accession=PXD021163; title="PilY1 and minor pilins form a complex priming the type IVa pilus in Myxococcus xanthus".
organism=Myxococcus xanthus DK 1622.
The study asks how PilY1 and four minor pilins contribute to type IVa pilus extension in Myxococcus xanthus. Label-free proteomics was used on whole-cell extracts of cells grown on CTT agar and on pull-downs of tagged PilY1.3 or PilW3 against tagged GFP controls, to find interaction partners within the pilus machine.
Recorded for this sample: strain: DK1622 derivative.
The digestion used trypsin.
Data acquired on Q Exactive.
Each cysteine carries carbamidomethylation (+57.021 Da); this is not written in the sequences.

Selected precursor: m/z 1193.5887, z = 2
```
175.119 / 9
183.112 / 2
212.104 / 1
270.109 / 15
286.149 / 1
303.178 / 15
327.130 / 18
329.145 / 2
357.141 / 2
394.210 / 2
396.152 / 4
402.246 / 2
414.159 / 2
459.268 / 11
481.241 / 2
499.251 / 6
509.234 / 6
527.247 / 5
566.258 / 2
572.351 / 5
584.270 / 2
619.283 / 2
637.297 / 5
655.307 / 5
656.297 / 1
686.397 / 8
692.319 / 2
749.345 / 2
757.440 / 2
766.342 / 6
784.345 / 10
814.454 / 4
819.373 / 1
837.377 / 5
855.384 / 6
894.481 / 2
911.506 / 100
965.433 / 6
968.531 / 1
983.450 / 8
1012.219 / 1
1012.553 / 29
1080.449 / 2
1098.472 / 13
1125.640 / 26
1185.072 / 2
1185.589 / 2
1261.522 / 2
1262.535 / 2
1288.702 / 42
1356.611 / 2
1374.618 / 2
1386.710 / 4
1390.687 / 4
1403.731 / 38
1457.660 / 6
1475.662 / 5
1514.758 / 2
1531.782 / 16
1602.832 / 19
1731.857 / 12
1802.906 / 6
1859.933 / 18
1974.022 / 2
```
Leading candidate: GPGDSLGAEAQN(+0.98)YLTPGANLGVGAR
How sure: secure, 99%
Modifications: deamidation on N12
Chemical formula: C101H160N30O37
Theoretical neutral mass: 2385.1561 Da
Precursor mass error: +2.8 ppm
Intensity explained: 96%
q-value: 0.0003
Source protein: Outer membrane beta-barrel domain-containing protein (MXAN_2540, Q1D9B4)
Protein positions: 184-208
Protein's organism: Myxococcus xanthus
Order taken from the database: G1-G3, G23-A24
Peak identities:
y(1)	175.119
b(3)	212.104
int PGD	270.109
y(3)-17	286.149
y(3)	303.178
b(4)	327.130
int EAQ	329.145
int PGDS	357.141
b(5)-18	396.152
y(4)	402.246
b(5)	414.159
y(5)	459.268
a(6)	499.251
b(6)-18	509.234
b(6)	527.247
b(7)-18	566.258
y(6)	572.351
b(7)	584.270
b(8)-18	637.297
b(8)	655.307
y(7)	686.397
y(8)	757.440
b(9)-18	766.342
b(9)	784.345
y(9)	814.454
b(10)-18	837.377
b(10)	855.384
y(10)-17	894.481
y(10)	911.506
b(11)-18	965.433
b(11)	983.450
y(11)	1012.553
b(12)-18	1080.449
b(12)	1098.472
y(12)	1125.640
precursor-17(2+)	1185.072
b(13)	1261.522
b(13) isotope	1262.535
y(13)	1288.702
b(14)-18	1356.611
b(14)	1374.618
y(14)-17	1386.710
y(14)	1403.731
b(15)-18	1457.660
b(15)	1475.662
y(15)-17	1514.758
y(15)	1531.782
y(16)	1602.832
y(17)	1731.857
y(18)	1802.906
y(19)	1859.933